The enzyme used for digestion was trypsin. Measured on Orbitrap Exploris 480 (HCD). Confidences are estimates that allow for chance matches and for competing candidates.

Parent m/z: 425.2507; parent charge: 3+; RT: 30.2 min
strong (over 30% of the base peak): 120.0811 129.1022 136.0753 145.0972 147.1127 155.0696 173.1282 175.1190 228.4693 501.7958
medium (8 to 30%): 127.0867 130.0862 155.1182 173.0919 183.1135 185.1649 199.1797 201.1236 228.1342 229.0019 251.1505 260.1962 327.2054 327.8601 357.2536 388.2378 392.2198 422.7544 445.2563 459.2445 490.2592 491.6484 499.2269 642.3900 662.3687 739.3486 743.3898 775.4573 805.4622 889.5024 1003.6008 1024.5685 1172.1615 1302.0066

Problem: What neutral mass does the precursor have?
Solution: From (m/z − 1.00728) × 3 we get 1272.730 Da.

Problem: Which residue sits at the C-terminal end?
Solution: It is lysine (K).

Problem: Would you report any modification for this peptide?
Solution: No, none to report.

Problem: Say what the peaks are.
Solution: 147.1127: y1 +K, 260.1962: y2 +L, 662.3687: y5 +HQH, 775.4573: y6 +L, 388.2378: y6++, 889.5024: y7 +N, 445.2563: y7++, 501.7958: y8++ +L, 173.0919: b2 +AT, 129.1022: y1-H2O, 130.0862: y1-NH3, 145.0972: a2, 327.2054: VLN internal

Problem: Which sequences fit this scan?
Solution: ATVLNLHQHLK - 99%